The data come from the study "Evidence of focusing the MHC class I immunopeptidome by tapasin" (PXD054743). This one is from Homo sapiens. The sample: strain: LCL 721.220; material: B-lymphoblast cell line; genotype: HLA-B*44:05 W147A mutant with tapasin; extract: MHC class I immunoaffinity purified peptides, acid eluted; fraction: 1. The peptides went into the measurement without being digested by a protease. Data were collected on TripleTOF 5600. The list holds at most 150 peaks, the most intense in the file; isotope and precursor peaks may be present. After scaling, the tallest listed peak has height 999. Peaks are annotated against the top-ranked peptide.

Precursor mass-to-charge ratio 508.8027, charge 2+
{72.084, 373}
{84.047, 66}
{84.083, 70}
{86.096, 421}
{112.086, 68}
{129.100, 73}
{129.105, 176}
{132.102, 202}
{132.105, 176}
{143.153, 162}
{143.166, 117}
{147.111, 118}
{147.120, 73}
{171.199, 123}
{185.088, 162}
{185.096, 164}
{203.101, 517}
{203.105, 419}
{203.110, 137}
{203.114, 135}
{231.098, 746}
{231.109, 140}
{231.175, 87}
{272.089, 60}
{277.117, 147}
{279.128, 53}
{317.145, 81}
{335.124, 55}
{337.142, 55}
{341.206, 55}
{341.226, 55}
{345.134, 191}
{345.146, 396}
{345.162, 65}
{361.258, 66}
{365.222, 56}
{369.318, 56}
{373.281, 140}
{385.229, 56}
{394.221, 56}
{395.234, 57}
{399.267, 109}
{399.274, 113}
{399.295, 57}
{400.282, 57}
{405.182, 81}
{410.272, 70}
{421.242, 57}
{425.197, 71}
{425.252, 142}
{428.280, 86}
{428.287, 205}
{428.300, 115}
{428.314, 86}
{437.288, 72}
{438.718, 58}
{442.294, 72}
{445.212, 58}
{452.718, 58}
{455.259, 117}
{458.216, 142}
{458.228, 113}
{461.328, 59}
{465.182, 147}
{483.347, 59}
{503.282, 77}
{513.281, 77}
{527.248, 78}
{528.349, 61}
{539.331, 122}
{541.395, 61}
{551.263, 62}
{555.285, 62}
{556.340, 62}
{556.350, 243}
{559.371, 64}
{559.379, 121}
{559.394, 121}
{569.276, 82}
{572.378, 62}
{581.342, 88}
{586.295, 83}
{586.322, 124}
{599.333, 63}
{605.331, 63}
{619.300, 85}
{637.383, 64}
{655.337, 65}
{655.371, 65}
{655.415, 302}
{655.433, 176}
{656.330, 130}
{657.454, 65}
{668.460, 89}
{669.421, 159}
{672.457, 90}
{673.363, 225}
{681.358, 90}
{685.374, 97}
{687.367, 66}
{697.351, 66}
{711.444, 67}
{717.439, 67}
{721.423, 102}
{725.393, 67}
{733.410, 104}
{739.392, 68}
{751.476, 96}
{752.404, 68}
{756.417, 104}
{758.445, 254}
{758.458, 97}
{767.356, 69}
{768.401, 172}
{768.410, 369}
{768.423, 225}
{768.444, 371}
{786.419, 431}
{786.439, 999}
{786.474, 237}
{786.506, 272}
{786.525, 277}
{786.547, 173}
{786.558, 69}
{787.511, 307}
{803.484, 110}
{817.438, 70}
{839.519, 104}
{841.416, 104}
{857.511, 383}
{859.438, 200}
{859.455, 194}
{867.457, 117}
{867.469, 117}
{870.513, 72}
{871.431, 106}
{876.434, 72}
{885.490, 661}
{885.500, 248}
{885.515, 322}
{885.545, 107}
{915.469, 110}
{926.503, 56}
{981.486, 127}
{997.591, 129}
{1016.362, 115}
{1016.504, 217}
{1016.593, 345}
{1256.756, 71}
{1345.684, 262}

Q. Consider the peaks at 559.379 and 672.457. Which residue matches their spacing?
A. A gap of 113.078 fits leucine or isoleucine (L/I), residue mass 113.084.

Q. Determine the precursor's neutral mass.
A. A neutral mass of 1015.591 Da follows from (m/z − 1.00728) × 2.

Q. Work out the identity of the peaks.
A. y1 (132.102), y2 (231.175), y5 (559.379), y6 (672.457), y7 (786.506), b2 (231.098), b3 (345.146), b4 (458.228), b5 (586.322), b6 (673.363), b7 (786.439), b8 (885.500), y6-17 (655.433), b6-18 (655.337), b6-17 (656.330), b7-18 (768.423), a2 (203.101), a3 (317.145), a7 (758.445), a8 (857.511), int(KSLV) (428.287), imm. L/I (86.096)

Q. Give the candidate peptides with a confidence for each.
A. TENLKSLVL, 99%

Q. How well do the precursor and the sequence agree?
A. From the calculated m/z, 508.8030, an error of -0.5 ppm follows.

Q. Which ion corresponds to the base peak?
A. m/z 786.439 = b7; the first 7 residues (TENLKSL), charge 1+.

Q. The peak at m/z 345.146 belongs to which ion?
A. m/z 345.146, ion b3, the first 3 residues (TEN), charge 1+.